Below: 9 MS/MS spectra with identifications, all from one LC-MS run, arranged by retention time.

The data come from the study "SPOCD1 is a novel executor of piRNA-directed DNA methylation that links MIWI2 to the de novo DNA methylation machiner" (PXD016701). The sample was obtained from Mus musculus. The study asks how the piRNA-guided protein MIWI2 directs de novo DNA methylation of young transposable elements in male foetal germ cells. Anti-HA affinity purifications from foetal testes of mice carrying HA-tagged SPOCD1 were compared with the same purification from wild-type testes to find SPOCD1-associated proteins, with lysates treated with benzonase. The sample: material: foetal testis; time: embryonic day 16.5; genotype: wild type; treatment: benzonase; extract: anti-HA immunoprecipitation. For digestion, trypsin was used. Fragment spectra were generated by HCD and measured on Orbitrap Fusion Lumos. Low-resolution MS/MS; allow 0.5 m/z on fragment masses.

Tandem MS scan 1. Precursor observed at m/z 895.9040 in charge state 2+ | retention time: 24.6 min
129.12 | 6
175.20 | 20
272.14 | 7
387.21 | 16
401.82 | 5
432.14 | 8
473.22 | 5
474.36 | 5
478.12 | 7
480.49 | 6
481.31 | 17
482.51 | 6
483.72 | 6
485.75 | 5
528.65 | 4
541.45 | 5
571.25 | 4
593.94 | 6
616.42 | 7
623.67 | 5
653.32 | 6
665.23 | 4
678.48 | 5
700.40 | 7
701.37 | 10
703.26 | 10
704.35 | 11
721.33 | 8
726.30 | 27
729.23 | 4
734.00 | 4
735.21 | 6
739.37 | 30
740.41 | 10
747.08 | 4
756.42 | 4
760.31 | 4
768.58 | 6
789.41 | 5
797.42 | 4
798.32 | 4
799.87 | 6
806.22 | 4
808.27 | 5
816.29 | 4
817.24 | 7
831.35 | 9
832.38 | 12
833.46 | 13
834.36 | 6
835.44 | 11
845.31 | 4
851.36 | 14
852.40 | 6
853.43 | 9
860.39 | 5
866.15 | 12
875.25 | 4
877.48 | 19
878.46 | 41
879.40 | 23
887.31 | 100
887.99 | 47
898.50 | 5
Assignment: RDDNSAANNSANEKER
Chance of being right: 90%
Formula: C67H111N27O31; Calculated monoisotopic mass: 1789.7939 Da; Precursor error: -0.3 ppm
Fragment annotation: precursor-H2O^2+ at 887.31, y1 at 175.20, b3 at 387.21, y7 at 833.46, b2 at 272.14, a1 at 129.12, y7 13C at 834.36, y8^2+ at 474.36, a4 at 473.22, b5-NH3 at 571.25

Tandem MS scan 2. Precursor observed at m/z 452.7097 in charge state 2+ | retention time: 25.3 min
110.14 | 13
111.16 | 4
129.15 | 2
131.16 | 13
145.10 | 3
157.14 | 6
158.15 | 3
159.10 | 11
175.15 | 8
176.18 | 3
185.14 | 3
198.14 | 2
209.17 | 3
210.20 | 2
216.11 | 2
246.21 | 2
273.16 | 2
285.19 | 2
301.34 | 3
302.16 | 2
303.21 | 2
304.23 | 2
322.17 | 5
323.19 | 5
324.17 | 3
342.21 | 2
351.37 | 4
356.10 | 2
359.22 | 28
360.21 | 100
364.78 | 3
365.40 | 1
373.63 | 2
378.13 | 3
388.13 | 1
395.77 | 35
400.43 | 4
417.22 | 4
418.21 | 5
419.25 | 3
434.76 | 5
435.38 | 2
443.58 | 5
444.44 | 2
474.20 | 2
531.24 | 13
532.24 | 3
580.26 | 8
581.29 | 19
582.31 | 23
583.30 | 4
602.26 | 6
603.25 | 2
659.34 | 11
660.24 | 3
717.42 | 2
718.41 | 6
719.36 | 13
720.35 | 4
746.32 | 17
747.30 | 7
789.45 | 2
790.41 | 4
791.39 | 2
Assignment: SASGAGDPSR
Chance of being right: 99%
Formula: C34H57N13O16; Calculated monoisotopic mass: 903.4046 Da; Precursor error: +0.2 ppm
Fragment annotation: y3 at 359.22, y8 at 746.32, a2 at 131.16, y5 at 531.24, y7 at 659.34, b2 at 159.10, y1 at 175.15, y8 13C at 747.30, y6 at 602.26, y1-H2O at 157.14, y7 13C at 660.24, y5 13C at 532.24, b4 at 303.21, y6 13C at 603.25, y4 at 474.20

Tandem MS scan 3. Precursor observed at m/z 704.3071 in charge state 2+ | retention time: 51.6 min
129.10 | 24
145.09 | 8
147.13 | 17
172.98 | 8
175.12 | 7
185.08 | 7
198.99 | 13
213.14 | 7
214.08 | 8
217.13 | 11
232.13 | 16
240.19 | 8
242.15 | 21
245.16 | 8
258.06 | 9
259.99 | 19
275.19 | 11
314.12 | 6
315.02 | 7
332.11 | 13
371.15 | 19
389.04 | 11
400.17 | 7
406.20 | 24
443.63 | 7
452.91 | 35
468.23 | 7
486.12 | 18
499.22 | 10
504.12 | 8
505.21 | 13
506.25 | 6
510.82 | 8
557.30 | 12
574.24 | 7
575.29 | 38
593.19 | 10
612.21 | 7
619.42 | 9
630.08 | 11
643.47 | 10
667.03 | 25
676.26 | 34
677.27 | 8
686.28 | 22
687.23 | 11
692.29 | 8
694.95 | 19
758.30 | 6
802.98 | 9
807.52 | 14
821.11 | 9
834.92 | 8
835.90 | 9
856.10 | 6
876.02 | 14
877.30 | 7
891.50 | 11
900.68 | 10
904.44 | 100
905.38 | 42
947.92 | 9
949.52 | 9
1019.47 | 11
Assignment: DGSEDPSTNVMQK
Chance of being right: 99%
Formula: C55H90N16O25S; Calculated monoisotopic mass: 1406.5984 Da; Precursor error: +0.9 ppm
Fragment annotation: y8 at 904.44, y8 13C at 905.38, y8^2+ at 452.91, y1-H2O at 129.10, y3 at 406.20, b3-H2O at 242.15, b3 at 259.99, b4-H2O at 371.15, b5-H2O at 486.12, y1 at 147.13, a3 at 232.13, y7 at 807.52, y4 at 505.21, y2 at 275.19, b4 at 389.04, y9 at 1019.47, y5 at 619.42, a2 at 145.09, b2 at 172.98, b5 at 504.12

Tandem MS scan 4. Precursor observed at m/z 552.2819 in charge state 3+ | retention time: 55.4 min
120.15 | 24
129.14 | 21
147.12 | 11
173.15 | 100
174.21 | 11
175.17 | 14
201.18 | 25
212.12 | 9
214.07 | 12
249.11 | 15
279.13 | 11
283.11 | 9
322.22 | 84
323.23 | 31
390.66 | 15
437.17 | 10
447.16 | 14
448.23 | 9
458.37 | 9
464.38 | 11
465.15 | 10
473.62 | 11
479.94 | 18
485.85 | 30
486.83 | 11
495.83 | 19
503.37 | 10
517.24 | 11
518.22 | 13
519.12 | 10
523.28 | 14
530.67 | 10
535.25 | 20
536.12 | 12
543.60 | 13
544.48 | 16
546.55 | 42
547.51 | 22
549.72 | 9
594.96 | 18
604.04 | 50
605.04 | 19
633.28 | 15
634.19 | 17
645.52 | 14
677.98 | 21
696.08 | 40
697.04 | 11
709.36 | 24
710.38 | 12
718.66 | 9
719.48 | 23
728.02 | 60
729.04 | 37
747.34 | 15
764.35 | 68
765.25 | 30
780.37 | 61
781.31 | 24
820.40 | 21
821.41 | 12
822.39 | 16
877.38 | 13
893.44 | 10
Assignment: SITM[Oxidation]TDGLTTDKVTR
Chance of being right: 99%
Formula: C67H119N19O27S; Calculated monoisotopic mass: 1653.8244 Da; Precursor error: -0.3 ppm
Fragment annotation: a2 at 173.15, y13^2+ at 728.02, y11^2+ at 604.04, precursor-H2O^3+ at 546.55, y13^3+ at 485.85, b2 at 201.18, y6 at 719.48, y7 at 820.40, y9^2+ at 495.83, y1 at 175.17, y7 13C at 821.41, y4 at 503.37

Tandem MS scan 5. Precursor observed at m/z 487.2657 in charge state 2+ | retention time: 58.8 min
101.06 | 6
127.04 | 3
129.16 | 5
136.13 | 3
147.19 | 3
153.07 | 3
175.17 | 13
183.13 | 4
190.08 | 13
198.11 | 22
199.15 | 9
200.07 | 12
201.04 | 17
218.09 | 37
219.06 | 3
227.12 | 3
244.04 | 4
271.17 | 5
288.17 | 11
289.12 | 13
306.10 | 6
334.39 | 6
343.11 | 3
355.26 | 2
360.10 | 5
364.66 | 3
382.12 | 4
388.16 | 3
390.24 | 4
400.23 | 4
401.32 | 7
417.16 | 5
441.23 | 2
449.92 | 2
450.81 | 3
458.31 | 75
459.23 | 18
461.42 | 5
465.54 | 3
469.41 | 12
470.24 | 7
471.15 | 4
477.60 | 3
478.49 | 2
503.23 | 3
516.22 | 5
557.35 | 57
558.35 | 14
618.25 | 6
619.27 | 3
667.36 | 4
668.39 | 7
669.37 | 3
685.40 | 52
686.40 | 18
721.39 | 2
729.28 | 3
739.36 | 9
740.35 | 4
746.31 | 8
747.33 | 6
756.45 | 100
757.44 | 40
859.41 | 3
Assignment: GC[Carbamidomethyl]AQVGILR
Chance of being right: 99%
Formula: C40H72N14O12S; Calculated monoisotopic mass: 972.5175 Da; Precursor error: -0.7 ppm
Fragment annotation: y7 at 756.45, y4 at 458.31, y5 at 557.35, y6 at 685.40, y7 13C at 757.44, b2 at 218.09, y4 13C at 459.23, b2-NH3 at 201.04, y5 13C at 558.35, b3 at 289.12, y1 at 175.17, a2 at 190.08, b2-H2O at 200.07, y2 at 288.17, y7-NH3 at 739.36, y3 at 401.32, b4 at 417.16, b5 at 516.22, b4-NH3 at 400.23, y7-NH3 13C at 740.35

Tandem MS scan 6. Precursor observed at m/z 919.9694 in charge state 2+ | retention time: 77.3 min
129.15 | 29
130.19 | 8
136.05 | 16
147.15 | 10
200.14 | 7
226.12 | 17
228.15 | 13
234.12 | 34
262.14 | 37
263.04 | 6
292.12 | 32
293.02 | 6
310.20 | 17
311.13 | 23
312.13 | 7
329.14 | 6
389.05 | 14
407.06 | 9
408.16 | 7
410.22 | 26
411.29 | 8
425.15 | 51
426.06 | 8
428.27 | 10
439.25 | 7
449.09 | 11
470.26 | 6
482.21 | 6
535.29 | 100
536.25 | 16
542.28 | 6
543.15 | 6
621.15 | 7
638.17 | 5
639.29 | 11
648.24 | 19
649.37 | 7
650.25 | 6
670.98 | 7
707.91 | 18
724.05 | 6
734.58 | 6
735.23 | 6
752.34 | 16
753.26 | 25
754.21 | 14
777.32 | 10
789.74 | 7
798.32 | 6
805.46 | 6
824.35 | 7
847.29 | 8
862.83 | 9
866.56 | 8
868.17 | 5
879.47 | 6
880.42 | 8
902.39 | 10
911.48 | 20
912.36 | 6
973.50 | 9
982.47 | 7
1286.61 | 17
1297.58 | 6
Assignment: NFYKPSEPVEIPQYK
Chance of being right: 99%
Formula: C87H127N19O25; Calculated monoisotopic mass: 1837.9251 Da; Precursor error: -0.4 ppm
Fragment annotation: y4 at 535.29, b3 at 425.15, b2 at 262.14, a2 at 234.12, y2-H2O at 292.12, y1-H2O at 129.15, y5 at 648.24, y12^2+ at 707.91, y11 or b11-H2O at 1286.61, y2 at 310.20, immonium Y at 136.05, y1 at 147.15, y6 at 777.32, y14^2+ at 862.83, b3-H2O at 407.06, y8 at 973.50, b3 13C at 426.06, y5 13C at 649.37, b8^2+ at 482.21

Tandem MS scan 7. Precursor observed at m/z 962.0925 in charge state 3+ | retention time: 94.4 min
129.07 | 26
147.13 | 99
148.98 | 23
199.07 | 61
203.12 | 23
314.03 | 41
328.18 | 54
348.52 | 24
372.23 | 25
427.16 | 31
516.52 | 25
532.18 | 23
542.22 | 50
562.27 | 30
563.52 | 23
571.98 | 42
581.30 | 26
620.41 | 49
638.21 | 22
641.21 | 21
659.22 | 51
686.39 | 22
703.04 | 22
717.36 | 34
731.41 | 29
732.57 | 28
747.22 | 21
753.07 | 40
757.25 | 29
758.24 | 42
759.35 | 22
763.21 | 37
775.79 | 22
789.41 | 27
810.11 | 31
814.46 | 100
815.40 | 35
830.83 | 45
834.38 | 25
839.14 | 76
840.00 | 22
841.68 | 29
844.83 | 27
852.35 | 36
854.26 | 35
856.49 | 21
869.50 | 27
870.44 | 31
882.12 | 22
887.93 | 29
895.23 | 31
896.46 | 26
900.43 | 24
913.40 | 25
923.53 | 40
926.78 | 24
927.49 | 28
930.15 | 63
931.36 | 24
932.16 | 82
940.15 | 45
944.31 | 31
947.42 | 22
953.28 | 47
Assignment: DTDPTEVYTWGDNTNFTLGHGSQNSK
Chance of being right: 99%
Formula: C123H178N34O47; Calculated monoisotopic mass: 2883.2584 Da; Precursor error: -0.9 ppm
Fragment annotation: y8 at 814.46, y1 at 147.13, y17^2+ at 932.16, y16^2+ at 839.14, b6 at 659.22, y6 at 620.41, b7 at 758.24, y14^2+ at 753.07, y8 13C at 815.40, y7 at 757.25, y9 at 927.49, b14-H2O^2+ at 789.41, y1-H2O at 129.07, y5 at 563.52, b7 13C at 759.35, b6-H2O at 641.21

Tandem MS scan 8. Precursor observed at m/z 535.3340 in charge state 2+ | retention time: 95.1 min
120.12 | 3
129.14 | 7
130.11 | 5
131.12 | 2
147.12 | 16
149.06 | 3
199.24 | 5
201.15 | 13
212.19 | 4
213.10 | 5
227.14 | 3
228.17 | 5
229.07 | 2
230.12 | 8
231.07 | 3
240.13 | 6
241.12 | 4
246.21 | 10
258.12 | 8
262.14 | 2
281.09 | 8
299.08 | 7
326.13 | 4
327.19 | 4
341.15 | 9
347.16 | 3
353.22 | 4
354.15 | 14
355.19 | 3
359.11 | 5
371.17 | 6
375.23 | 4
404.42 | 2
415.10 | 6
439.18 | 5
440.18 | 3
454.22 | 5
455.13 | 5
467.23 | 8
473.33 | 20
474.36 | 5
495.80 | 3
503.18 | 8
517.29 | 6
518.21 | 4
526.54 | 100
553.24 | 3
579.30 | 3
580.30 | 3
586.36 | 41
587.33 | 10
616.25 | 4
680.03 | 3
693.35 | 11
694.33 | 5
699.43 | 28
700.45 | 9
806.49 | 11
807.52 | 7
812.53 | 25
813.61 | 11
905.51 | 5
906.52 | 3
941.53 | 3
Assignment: QELLINLVK
Chance of being right: 99%
Formula: C49H88N12O14; Calculated monoisotopic mass: 1068.6543 Da; Precursor error: -0.8 ppm
Fragment annotation: precursor-H2O^2+ at 526.54, y5 at 586.36, y6 at 699.43, y7 at 812.53, y4 at 473.33, y1 at 147.12, b3-NH3 at 354.15, b6-H2O at 693.35, y7 13C at 813.61, b7-H2O at 806.49, y5 13C at 587.33, y2 at 246.21, y6 13C at 700.45, y3-H2O at 341.15, a2 at 230.12, b4-NH3 at 467.23, b2 at 258.12, y1-H2O at 129.14, b3 at 371.17, b2-H2O at 240.13, y2-H2O at 228.17, b8-H2O at 905.51, y4 13C at 474.36, b3-H2O at 353.22, y8 at 941.53, b5-NH3 at 580.30, b5-H2O at 579.30, b3-NH3 13C at 355.19

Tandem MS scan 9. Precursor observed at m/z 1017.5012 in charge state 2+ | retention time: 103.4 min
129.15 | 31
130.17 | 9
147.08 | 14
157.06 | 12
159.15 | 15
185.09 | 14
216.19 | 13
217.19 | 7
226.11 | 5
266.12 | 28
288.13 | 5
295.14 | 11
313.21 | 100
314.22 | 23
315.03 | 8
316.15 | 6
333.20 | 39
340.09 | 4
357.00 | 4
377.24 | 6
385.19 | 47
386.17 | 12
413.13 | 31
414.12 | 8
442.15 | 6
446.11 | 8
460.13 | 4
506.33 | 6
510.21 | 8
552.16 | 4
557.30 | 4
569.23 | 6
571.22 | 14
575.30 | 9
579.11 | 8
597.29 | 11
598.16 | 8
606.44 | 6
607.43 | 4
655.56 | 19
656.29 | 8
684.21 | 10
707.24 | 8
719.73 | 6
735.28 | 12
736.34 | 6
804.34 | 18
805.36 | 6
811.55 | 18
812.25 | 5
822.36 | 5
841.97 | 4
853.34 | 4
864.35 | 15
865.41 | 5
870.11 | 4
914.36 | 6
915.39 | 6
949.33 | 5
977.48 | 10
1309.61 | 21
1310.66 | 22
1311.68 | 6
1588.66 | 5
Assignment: [Gln->pyro-Glu]-QGPFPSKPPVPDNDEIWK
Chance of being right: 99%
Formula: C95H136N22O28; Calculated monoisotopic mass: 2032.9894 Da; Precursor error: -0.8 ppm
Fragment annotation: a4 at 385.19, y2 at 333.20, y1-H2O at 129.15, b4 at 413.13, b3 at 266.12, y11 at 1309.61, y11^2+ at 655.56, y14^2+ at 811.55, y6 or b8-H2O at 804.34, immonium W at 159.15, y1 at 147.08, b6 at 597.29, y4 at 575.30, b5 at 510.21, b4 13C at 414.12, y3 at 446.11, b6-H2O at 579.11, b7-H2O at 707.24, a6 at 569.23, b8 at 822.36, b15 at 1588.66, y4-H2O at 557.30